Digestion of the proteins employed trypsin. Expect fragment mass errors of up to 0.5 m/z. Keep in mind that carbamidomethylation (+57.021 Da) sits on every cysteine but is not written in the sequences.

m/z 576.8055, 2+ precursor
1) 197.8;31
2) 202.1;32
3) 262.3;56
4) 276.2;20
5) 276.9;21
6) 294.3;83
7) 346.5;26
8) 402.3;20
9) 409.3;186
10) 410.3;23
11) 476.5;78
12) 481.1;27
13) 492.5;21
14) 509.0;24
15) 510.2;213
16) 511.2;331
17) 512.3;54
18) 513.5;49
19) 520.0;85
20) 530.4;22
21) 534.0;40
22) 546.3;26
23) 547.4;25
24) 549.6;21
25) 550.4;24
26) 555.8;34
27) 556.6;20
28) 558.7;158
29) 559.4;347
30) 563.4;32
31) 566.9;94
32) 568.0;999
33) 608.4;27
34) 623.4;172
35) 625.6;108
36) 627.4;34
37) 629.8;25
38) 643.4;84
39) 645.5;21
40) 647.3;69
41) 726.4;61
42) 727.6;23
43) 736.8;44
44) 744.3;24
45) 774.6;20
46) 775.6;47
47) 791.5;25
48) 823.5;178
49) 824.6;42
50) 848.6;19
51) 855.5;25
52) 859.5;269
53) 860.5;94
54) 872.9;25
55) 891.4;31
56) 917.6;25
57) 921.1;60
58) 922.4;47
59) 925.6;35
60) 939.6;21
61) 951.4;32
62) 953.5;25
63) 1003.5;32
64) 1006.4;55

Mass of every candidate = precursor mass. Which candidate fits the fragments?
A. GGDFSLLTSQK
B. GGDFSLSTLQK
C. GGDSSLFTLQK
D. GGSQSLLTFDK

Option D: GGSQSLLTFDK.

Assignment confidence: fairly high, 90%
Annotated peaks: 409.3 = y3 | 510.2 = y4 | 623.4 = y5 | 823.5 = y7 | 951.4 = y8 | 520.0 = y9++ | 202.1 = b3 | 643.4 = b7 | 744.3 = b8 | 726.4 = b8-H2O | 568.0 = p-H2O++ | 410.3 = y3 13C | 727.6 = b8-H2O 13C | 824.6 = y7 13C